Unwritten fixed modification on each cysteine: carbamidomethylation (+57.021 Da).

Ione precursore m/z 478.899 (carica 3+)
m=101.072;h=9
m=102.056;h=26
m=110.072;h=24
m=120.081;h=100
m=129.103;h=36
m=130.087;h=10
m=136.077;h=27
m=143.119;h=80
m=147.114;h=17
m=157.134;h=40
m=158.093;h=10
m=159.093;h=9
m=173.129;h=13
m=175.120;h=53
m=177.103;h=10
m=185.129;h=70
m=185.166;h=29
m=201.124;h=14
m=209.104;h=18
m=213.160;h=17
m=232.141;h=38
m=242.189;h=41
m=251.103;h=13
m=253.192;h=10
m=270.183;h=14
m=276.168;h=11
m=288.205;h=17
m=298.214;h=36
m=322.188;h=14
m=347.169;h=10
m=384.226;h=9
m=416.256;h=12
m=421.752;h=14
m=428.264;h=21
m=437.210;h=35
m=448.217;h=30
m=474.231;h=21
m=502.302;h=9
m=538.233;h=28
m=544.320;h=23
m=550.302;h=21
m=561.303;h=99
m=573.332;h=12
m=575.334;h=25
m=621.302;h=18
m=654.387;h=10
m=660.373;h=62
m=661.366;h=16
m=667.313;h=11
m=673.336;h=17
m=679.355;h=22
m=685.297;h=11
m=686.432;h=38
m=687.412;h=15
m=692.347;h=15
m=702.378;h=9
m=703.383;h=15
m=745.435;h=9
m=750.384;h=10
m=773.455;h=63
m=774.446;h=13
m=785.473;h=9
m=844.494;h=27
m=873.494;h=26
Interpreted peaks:
y1 +R: 175.120
y4 +TM[+15.9949]D: 538.233
y5 +F: 685.297
b2 +AH: 209.104
b3 +L: 322.188
b4 +D: 437.210
b5 +I: 550.302
b7 +EA: 750.384
y1-NH3: 158.093
y4-CH4SO: 474.231
y5-CH4SO: 621.302
immonium E: 102.056
immonium H: 110.072
immonium F: 120.081
Call: AHLDIEAFTM[+15.9949]DR 0.99
Formula: C61H95N17O21S; Theoretical neutral mass: 1433.6609 Da; Share of listed intensity explained: 24%; Cleavages seen: 7 of 11; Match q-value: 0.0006; Organism: Homo sapiens

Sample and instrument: The sample was obtained from Homo sapiens. Digestion protease: trypsin. Spectra were acquired by HCD fragmentation; the instrument was Q Exactive HF.